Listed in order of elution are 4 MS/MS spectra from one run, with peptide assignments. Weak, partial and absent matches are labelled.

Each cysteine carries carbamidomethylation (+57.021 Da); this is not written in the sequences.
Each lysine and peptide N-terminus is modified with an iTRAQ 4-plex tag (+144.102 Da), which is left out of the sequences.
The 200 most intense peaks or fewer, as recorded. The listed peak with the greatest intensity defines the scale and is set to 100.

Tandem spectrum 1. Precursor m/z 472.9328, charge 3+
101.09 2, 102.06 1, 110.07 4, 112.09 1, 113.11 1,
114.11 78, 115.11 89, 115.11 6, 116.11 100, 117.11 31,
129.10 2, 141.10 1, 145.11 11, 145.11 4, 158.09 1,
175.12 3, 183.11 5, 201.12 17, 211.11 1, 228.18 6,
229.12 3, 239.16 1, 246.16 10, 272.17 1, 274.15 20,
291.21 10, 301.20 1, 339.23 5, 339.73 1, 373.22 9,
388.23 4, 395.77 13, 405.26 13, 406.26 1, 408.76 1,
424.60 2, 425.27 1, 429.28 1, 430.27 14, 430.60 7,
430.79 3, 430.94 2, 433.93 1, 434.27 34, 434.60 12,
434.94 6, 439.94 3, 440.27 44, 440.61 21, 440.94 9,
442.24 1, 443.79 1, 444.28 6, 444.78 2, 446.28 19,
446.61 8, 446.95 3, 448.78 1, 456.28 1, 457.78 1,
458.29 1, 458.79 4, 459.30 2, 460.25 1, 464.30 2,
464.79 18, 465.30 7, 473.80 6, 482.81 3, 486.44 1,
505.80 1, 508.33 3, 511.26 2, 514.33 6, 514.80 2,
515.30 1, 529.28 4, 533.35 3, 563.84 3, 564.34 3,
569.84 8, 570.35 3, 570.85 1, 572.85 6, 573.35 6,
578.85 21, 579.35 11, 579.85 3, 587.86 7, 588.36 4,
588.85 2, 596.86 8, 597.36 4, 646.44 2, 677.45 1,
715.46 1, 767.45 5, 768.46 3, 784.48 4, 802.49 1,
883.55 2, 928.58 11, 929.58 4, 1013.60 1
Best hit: EVSS(ph)LKNK
Conf.: high
Lower-ranked matches: EVS(ph)SLKNK (very low)
Ions assigned (top candidate):
| m/z | ion |
|---|---|
| 102.06 | immonium E |
| 114.11 | tag reporter |
| 115.11 | tag reporter |
| 115.11 | tag reporter |
| 116.11 | tag reporter |
| 117.11 | tag reporter |
| 145.11 | tag ion |
| 246.16 | a1 |
| 274.15 | b1 |
| 291.21 | y1 |
| 339.23 | y3²⁺ |
| 339.73 | y3²⁺ isotope |
| 373.22 | b2 |
| 388.23 | y2-NH3 |
| 395.77 | y4²⁺ |
| 405.26 | y2 |
| 406.26 | y2 isotope |
| 440.27 | precursor-H3PO4³⁺ |
| 440.61 | precursor-H3PO4³⁺ isotope |
| 440.94 | precursor-H3PO4³⁺ 2nd isotope |
| 442.24 | b3-H2O |
| 457.78 | b6-H3PO4²⁺ |
| 458.29 | b6-H3PO4²⁺ isotope |
| 460.25 | b3 |
| 514.80 | b7-H3PO4²⁺ |
| 515.30 | b7-H3PO4²⁺ isotope |
| 529.28 | b4-H3PO4 |
| 677.45 | y3 |

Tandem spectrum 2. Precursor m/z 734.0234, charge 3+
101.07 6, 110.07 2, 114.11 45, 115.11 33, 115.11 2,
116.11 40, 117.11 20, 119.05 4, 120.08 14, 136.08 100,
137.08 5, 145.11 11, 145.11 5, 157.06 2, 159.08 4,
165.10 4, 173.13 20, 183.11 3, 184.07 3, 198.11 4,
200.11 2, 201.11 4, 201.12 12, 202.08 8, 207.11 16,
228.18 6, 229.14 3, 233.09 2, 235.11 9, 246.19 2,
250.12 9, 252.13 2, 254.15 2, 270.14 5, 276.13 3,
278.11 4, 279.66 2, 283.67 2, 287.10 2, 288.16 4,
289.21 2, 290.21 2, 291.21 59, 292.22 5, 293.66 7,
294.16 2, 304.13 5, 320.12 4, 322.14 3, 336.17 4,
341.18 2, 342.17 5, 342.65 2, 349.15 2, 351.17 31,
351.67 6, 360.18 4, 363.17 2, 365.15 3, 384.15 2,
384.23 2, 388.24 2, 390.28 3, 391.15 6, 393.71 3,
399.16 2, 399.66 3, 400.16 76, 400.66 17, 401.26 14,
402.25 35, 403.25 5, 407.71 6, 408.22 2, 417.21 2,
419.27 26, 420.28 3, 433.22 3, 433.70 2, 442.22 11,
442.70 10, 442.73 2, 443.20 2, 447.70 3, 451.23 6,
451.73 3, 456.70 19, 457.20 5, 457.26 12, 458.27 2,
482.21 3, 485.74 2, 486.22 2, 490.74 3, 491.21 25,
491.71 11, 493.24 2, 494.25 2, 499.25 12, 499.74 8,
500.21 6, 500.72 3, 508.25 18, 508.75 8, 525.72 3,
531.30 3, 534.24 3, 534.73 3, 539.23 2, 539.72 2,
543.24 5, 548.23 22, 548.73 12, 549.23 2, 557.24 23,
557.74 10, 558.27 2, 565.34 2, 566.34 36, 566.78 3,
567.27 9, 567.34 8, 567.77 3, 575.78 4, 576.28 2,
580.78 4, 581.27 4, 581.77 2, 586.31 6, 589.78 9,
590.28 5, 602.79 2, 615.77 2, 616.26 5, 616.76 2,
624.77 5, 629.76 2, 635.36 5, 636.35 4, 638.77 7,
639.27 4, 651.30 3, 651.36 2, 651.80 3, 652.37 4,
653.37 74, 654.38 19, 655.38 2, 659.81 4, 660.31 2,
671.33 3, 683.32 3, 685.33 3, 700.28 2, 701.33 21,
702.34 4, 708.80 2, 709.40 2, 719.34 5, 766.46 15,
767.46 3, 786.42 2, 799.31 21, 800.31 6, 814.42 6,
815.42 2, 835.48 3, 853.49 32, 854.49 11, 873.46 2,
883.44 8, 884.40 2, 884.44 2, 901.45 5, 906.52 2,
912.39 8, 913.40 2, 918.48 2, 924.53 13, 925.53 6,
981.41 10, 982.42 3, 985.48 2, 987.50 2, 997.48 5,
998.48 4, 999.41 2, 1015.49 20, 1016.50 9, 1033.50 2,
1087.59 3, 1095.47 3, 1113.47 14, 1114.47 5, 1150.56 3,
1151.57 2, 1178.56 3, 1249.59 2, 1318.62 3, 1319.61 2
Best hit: RSS(ph)EDLSNYASISFQK
Conf.: low
Lower-ranked matches: RS(ph)SEDLSNYASISFQK (very low)
Ions assigned (top candidate):
| m/z | ion |
|---|---|
| 101.07 | immonium Q |
| 114.11 | tag reporter |
| 115.11 | tag reporter |
| 115.11 | tag reporter |
| 116.11 | tag reporter |
| 117.11 | tag reporter |
| 120.08 | immonium F |
| 136.08 | immonium Y |
| 137.08 | immonium Y isotope |
| 145.11 | tag ion |
| 159.08 | internal AS |
| 173.13 | internal LS-CO |
| 183.11 | internal LS-H2O |
| 184.07 | internal SN-H2O |
| 201.12 | internal LS |
| 202.08 | internal SN |
| 207.11 | internal YA-CO |
| 229.14 | b3-H3PO4²⁺ |
| 235.11 | internal YA |
| 250.12 | internal NY-CO |
| 270.14 | internal SIS-H2O |
| 276.13 | internal FQ |
| 278.11 | internal NY |
| 283.67 | y3²⁺ |
| 288.16 | internal SIS |
| 291.21 | y1 |
| 292.22 | y1 isotope |
| 293.66 | b4-H3PO4²⁺ |
| 294.16 | b4-H3PO4²⁺ isotope |
| 304.13 | internal YAS-H2O |
| 322.14 | internal YAS |
| 342.65 | b4²⁺ |
| 349.15 | internal NYA |
| 351.17 | b5-H3PO4²⁺ |
| 351.67 | b5-H3PO4²⁺ isotope |
| 363.17 | internal SFQ |
| 365.15 | internal SNY |
| 388.24 | b2 |
| 391.15 | b5-H2O²⁺ |
| 400.16 | b5²⁺ |
| 400.66 | b5²⁺ isotope |
| 401.26 | y2-H2O |
| 402.25 | y2-NH3 |
| 403.25 | y2-NH3 isotope |
| 407.71 | b6-H3PO4²⁺ |
| 408.22 | b6-H3PO4²⁺ isotope |
| 419.27 | y2 |
| 420.28 | y2 isotope |
| 447.70 | b6-H2O²⁺ |
| 451.23 | b7-H3PO4²⁺ |
| 451.73 | b7-H3PO4²⁺ isotope |
| 456.70 | b6²⁺ |
| 457.20 | b6²⁺ isotope |
| 457.26 | b3-H3PO4 |
| 458.27 | b3-H3PO4 isotope |
| 491.21 | b7-H2O²⁺ |
| 491.71 | b7-H2O²⁺ isotope |
| 500.21 | b7²⁺ |
| 500.72 | b7²⁺ isotope |
| 508.25 | b8-H3PO4²⁺ |
| 508.75 | b8-H3PO4²⁺ isotope |
| 548.23 | b8-H2O²⁺ |
| 548.73 | b8-H2O²⁺ isotope |
| 557.24 | b8²⁺ |
| 557.74 | b8²⁺ isotope |
| 566.34 | y3 |
| 567.34 | y3 isotope |
| 586.31 | b4-H3PO4 |
| 589.78 | b9-H3PO4²⁺ |
| 590.28 | b9-H3PO4²⁺ isotope |
| 629.76 | b9-H2O²⁺ |
| 635.36 | y4-H2O |
| 636.35 | y4-NH3 |
| 638.77 | b9²⁺ |
| 639.27 | b9²⁺ isotope |
| 653.37 | y4 |
| 654.38 | y4 isotope |
| 655.38 | y4 2nd isotope |
| 701.33 | b5-H3PO4 |
| 702.34 | b5-H3PO4 isotope |
| 708.80 | b11-H2O²⁺ |
| 766.46 | y5 |
| 767.46 | y5 isotope |
| 799.31 | b5 |
| 800.31 | b5 isotope |
| 814.42 | b6-H3PO4 |
| 815.42 | b6-H3PO4 isotope |
| 835.48 | y6-H2O |
| 853.49 | y6 |
| 854.49 | y6 isotope |
| 884.40 | a6 |
| 901.45 | b7-H3PO4 |
| 906.52 | y7-H2O |
| 912.39 | b6 |
| 913.40 | b6 isotope |
| 924.53 | y7 |
| 925.53 | y7 isotope |
| 981.41 | b7-H2O |
| 982.42 | b7-H2O isotope |
| 1015.49 | b8-H3PO4 |
| 1016.50 | b8-H3PO4 isotope |
| 1087.59 | y8 |
| 1095.47 | b8-H2O |
| 1113.47 | b8 |
| 1114.47 | b8 isotope |
| 1178.56 | b9-H3PO4 |
| 1249.59 | b10-H3PO4 |

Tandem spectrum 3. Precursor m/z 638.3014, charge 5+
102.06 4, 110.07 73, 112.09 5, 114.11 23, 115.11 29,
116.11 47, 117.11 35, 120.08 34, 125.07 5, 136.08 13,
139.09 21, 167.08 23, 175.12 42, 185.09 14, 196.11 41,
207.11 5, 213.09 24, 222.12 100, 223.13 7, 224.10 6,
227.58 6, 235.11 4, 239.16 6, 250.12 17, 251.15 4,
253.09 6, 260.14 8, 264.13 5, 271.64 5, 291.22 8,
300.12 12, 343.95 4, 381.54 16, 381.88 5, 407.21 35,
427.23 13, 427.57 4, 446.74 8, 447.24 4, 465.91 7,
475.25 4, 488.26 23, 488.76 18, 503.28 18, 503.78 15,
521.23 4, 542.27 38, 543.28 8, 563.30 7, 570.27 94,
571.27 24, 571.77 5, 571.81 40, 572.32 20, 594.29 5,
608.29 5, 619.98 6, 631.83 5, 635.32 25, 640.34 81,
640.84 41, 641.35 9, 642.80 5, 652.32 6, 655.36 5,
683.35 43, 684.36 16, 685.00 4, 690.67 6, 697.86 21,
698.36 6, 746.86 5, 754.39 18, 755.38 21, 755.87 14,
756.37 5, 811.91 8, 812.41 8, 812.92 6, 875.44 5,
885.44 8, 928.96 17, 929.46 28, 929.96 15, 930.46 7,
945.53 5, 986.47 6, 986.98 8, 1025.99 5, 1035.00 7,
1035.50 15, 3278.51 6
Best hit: DFYLATS(ph)PPDSFLDDHHLTRPHPER
Conf.: high
Lower-ranked matches: DFYLAT(ph)SPPDSFLDDHHLTRPHPER (very low)
Ions assigned (top candidate):
| m/z | ion |
|---|---|
| 102.06 | immonium E |
| 110.07 | immonium H |
| 112.09 | immonium R-NH3 |
| 114.11 | tag reporter |
| 115.11 | tag reporter |
| 116.11 | tag reporter |
| 117.11 | tag reporter |
| 120.08 | immonium F |
| 136.08 | immonium Y |
| 175.12 | y1 |
| 185.09 | internal PD-CO |
| 207.11 | internal SF-CO |
| 213.09 | internal PD |
| 235.11 | internal SF |
| 251.15 | internal HL |
| 253.09 | internal DH |
| 260.14 | b1 |
| 300.12 | internal PDS |
| 381.54 | y9³⁺ |
| 381.88 | y9³⁺ isotope |
| 407.21 | b2 |
| 427.23 | y10³⁺ |
| 427.57 | y10³⁺ isotope |
| 446.74 | y7²⁺ |
| 447.24 | y7²⁺ isotope |
| 503.28 | y8²⁺ |
| 503.78 | y8²⁺ isotope |
| 542.27 | a3 |
| 543.28 | a3 isotope |
| 563.30 | y9-NH3²⁺ |
| 570.27 | b3 |
| 571.27 | b3 isotope |
| 571.81 | y9²⁺ |
| 572.32 | y9²⁺ isotope |
| 631.83 | y10-NH3²⁺ |
| 635.32 | y5 |
| 640.34 | y10²⁺ |
| 640.84 | y10²⁺ isotope |
| 641.35 | y10²⁺ 2nd isotope |
| 655.36 | a4 |
| 683.35 | b4 |
| 684.36 | b4 isotope |
| 697.86 | y11²⁺ |
| 698.36 | y11²⁺ isotope |
| 754.39 | b5 |
| 755.38 | y12²⁺ |
| 811.91 | y13²⁺ |
| 812.41 | y13²⁺ isotope |
| 812.92 | y13²⁺ 2nd isotope |
| 875.44 | y7-NH3 |
| 885.44 | y14²⁺ |
| 928.96 | y15²⁺ |
| 929.46 | y15²⁺ isotope |
| 929.96 | y15²⁺ 2nd isotope |
| 930.46 | y15²⁺ 3rd isotope |
| 986.47 | y16²⁺ |
| 986.98 | y16²⁺ isotope |
| 1025.99 | y17-H2O²⁺ |
| 1035.00 | y17²⁺ |
| 1035.50 | y17²⁺ isotope |

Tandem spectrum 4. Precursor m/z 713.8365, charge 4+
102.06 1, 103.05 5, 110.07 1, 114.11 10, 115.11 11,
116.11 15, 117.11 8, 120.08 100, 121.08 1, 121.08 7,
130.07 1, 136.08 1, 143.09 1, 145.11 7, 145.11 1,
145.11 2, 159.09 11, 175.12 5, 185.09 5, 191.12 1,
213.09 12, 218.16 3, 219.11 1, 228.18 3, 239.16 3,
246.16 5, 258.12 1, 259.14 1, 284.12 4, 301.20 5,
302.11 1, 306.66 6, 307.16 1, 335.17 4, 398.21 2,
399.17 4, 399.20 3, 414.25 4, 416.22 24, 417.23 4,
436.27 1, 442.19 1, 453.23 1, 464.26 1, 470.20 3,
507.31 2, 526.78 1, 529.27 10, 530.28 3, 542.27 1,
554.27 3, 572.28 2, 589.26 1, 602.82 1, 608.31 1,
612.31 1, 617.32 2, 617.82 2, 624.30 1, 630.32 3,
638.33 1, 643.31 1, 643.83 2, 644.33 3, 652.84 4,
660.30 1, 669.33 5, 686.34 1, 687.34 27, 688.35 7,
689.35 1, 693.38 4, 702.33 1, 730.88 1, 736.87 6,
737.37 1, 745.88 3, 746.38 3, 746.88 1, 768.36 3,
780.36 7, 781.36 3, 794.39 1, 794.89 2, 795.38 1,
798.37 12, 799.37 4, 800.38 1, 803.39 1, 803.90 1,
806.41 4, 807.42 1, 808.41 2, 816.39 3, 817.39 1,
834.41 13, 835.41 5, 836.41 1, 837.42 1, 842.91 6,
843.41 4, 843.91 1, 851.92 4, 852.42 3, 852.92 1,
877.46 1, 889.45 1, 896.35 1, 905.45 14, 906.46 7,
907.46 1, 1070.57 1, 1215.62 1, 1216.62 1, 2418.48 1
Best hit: TPADTGFAFPDWAYKPESS(ph)PGSR
Conf.: high
Lower-ranked matches: TPADTGFAFPDWAYKPES(ph)SPGSR (very low)
Ions assigned (top candidate):
| m/z | ion |
|---|---|
| 102.06 | immonium E |
| 114.11 | tag reporter |
| 115.11 | tag reporter |
| 116.11 | tag reporter |
| 117.11 | tag reporter |
| 120.08 | immonium F |
| 121.08 | immonium F isotope |
| 136.08 | immonium Y |
| 145.11 | tag ion |
| 159.09 | immonium W |
| 175.12 | y1 |
| 185.09 | internal PD-CO |
| 191.12 | internal FA-CO |
| 213.09 | internal PD |
| 218.16 | a1 |
| 219.11 | internal FA |
| 246.16 | b1 |
| 258.12 | internal WA |
| 284.12 | internal PAD |
| 302.11 | internal DW |
| 398.21 | y4-H2O |
| 399.17 | internal PDW |
| 399.20 | y4-NH3 |
| 414.25 | b3 |
| 416.22 | y4 |
| 417.23 | y4 isotope |
| 436.27 | internal YK |
| 442.19 | internal PADTG |
| 470.20 | internal PDWA |
| 529.27 | b4 |
| 530.28 | b4 isotope |
| 572.28 | y6-H3PO4 |
| 589.26 | internal PADTGF |
| 612.31 | b5-H2O |
| 617.32 | y10-H3PO4²⁺ |
| 617.82 | y10-H3PO4²⁺ isotope |
| 630.32 | b5 |
| 652.84 | y11-H3PO4²⁺ |
| 669.33 | b6-H2O |
| 687.34 | b6 |
| 688.35 | b6 isotope |
| 689.35 | b6 2nd isotope |
| 693.38 | internal WAYK |
| 745.88 | y12-H3PO4²⁺ |
| 746.38 | y12-H3PO4²⁺ isotope |
| 746.88 | y12-H3PO4²⁺ 2nd isotope |
| 798.37 | y8-H3PO4 |
| 799.37 | y8-H3PO4 isotope |
| 800.38 | y8-H3PO4 2nd isotope |
| 803.39 | y13-H3PO4²⁺ |
| 803.90 | y13-H3PO4²⁺ isotope |
| 806.41 | a7 |
| 807.42 | a7 isotope |
| 834.41 | b7 |
| 835.41 | b7 isotope |
| 836.41 | b7 2nd isotope |
| 837.42 | b7 3rd isotope |
| 851.92 | y14-H3PO4²⁺ |
| 852.42 | y14-H3PO4²⁺ isotope |
| 852.92 | y14-H3PO4²⁺ 2nd isotope |
| 877.46 | a8 |
| 896.35 | y8 |
| 905.45 | b8 |
| 906.46 | b8 isotope |
| 907.46 | b8 2nd isotope |
| 1070.57 | y9-H3PO4 |

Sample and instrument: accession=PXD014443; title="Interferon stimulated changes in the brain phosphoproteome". Sample origin: Mus musculus. Urea/thiourea lysis, reduction/alkylation, trypsin digestion, 4-plex iTRAQ labelling, phosphopeptide enrichment into single, multi and non-phosphorylated pools, offline HILIC fractionation (10 fractions), DDA on Q Exactive Plus. The sample: material: primary astrocytes; extract: singly phosphorylated peptides; fraction: 2. Peptides were produced with trypsin as the protease.